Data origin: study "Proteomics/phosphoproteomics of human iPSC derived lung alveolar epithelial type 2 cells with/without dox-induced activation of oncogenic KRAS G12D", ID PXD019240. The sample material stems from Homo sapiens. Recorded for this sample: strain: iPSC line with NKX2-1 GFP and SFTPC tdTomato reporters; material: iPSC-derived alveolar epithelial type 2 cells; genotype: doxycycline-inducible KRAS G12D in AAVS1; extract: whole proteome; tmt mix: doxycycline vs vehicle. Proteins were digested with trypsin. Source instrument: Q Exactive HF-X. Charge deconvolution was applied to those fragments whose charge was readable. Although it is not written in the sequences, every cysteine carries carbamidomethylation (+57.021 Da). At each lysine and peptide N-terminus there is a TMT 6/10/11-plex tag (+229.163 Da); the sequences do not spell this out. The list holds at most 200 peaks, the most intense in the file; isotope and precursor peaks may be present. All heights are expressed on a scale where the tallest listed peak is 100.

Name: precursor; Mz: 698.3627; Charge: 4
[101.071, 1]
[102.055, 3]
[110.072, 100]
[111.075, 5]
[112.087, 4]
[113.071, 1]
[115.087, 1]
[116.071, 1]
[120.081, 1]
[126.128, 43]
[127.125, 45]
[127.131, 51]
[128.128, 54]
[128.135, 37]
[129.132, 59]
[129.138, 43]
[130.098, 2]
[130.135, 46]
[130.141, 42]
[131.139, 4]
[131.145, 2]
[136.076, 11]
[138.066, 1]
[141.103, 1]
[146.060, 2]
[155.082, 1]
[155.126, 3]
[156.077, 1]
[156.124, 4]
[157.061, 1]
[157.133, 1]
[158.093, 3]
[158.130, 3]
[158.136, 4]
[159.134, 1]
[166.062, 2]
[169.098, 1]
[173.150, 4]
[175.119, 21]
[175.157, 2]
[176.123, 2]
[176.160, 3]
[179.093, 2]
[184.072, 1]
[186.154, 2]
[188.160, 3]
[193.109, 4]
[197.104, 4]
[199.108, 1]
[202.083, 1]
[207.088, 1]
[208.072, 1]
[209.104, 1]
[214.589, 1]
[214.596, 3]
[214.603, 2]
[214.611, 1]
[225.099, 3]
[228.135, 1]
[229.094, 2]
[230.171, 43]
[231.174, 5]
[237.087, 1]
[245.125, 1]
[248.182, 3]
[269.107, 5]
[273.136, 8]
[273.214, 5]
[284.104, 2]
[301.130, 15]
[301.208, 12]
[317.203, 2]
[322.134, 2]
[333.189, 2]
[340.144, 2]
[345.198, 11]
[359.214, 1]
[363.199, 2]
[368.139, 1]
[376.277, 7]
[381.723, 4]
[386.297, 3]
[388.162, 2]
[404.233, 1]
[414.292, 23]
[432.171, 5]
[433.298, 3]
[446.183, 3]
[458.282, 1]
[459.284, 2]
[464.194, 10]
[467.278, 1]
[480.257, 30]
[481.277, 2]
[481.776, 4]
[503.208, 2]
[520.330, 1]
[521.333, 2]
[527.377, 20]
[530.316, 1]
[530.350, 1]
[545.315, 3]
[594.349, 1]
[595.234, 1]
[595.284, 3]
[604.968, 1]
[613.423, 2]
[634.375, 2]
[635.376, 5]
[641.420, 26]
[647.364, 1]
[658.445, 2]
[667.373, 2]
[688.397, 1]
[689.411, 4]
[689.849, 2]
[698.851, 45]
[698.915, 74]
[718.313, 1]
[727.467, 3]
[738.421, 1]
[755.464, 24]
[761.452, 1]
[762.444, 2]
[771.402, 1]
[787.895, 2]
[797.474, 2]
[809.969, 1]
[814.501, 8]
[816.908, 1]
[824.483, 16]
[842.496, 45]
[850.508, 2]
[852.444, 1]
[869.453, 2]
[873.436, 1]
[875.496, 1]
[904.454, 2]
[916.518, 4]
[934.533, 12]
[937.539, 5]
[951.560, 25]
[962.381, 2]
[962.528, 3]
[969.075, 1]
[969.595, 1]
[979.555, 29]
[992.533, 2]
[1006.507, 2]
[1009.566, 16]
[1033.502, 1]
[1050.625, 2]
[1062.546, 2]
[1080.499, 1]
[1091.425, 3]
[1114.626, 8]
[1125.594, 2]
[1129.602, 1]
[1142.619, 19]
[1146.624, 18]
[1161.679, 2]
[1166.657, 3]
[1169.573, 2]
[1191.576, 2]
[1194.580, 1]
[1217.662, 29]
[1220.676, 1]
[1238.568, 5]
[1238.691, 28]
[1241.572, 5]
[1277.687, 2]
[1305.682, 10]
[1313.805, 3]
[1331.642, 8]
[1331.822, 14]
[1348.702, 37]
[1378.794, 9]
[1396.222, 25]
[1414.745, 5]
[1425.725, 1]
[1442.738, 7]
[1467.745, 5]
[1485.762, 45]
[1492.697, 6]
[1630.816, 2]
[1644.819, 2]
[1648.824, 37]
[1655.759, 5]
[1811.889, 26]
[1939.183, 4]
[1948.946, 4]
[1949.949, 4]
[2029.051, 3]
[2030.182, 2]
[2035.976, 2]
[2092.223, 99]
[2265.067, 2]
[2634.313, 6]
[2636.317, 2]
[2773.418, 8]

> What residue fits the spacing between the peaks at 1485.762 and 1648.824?
They sit 163.062 apart, and that matches tyrosine (Y) (residue mass 163.063).

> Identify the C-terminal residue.
Arginine, symbol R.

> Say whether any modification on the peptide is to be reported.
None to report.

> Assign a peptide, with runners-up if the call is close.
ALLNNSHYYHMAHGKDFASR, confident, 99%

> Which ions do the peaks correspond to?
110.07: Imm-H
129.13: tag reporter
128.13: tag reporter
127.13: tag reporter
130.14: tag reporter
842.50: b6
127.13: tag reporter
1485.76: y11
126.13: tag reporter
230.17: whole tag
129.14: tag reporter
130.14: tag reporter
1648.82: y12
128.14: tag reporter
1348.70: y10
480.26: y4
1217.66: y9
979.56: b7
641.42: b4
1811.89: y13
951.56: a7
755.46: b5
414.29: b2
175.12: y1
527.38: b3
1142.62: b8
1146.62: y8
824.48: b6-H2O
1009.57: y7
301.13: int. HY
934.53: y6-H2O
301.21: b1
136.08: Imm-Y
1305.68: b9
464.19: int. HYY
273.14: int. HY-CO
1114.63: a8
814.50: a6
1442.74: b10
432.17: int. YHM
111.08: Imm-H+i
273.21: a1
231.17: whole tag+i
1414.75: a10
1467.75: y11-H2O
269.11: int. HM
131.14: tag reporter
197.10: int. SH-CO
112.09: Imm-R-NH3
1948.95: y14
1949.95: y14+i
225.10: int. SH
727.47: a5
386.30: a2
158.09: y1-NH3
595.28: y5
962.53: b7-NH3
229.09: int. NN
481.28: b7-H2O^2
992.53: y7-NH3
340.14: int. HMA
667.37: int. HGKD
333.19: y3
131.15: tag reporter
1125.59: b8-NH3
1644.82: b12
176.12: y1+i
1630.82: y12-H2O
1277.69: a9
388.16: int. SHY
2035.98: y15
503.21: int. YHMA
613.42: a4
245.13: y2-NH3
120.08: Imm-F
207.09: int. SH-H2O
202.08: int. NS
1129.60: y8-NH3
1425.73: b10-NH3
595.23: int. YYHM
530.32: int. GKD
209.10: int. AH
228.14: int. LN
184.07: int. NS-H2O

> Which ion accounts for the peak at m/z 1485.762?
Ion y11 is the peak at m/z 1485.762: the last 11 residues (HMAHGKDFASR), charge 1+.

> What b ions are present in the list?
b1, b2, b3, b4, b5, b6, b7, b8, b9, b10 and b12.

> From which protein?
Dihydrolipoyl dehydrogenase, mitochondrial (DLD, P09622), residues 90 to 109.

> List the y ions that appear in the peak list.
y1, y3, y4, y5, y7, y8, y9, y10, y11, y12, y13, y14 and y15.